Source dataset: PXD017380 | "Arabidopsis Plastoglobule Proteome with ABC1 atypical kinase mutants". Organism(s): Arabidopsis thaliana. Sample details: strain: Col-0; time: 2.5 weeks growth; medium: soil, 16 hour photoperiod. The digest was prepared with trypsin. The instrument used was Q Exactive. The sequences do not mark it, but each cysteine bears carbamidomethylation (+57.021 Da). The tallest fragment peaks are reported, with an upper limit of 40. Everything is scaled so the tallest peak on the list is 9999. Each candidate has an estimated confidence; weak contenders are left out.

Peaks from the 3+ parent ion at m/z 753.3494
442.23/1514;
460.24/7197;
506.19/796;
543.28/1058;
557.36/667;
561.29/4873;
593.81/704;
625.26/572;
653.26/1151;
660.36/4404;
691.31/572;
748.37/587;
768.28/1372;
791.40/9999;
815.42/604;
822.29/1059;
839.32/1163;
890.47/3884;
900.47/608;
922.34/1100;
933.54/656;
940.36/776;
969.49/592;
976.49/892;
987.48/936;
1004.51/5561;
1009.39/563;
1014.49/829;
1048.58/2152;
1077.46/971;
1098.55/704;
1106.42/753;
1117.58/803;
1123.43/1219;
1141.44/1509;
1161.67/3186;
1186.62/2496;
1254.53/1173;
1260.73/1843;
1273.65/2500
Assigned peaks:
mz,ion
791.40,y7
460.24,y4
1004.51,y9
561.29,y5
660.36,y6
890.47,y8
442.23,y4-H2O
1141.44,b10
768.28,b6
1123.43,b10-H2O
1254.53,b11
839.32,b7
653.26,b5
822.29,b7-NH3
543.28,y5-H2O
987.48,y9-NH3
1117.58,y10
506.19,b4
940.36,b8
625.26,a5
1009.39,b9-H2O
Proposed peptide: FEDNFDATSNLNVMVTPTDK, near certain
Modified residues: none
Mass error: +2.4 ppm
Cleavages seen: 12 of 19
Protein: Oxygen-evolving enhancer protein 2-1, chloroplastic (PSBP1, Q42029)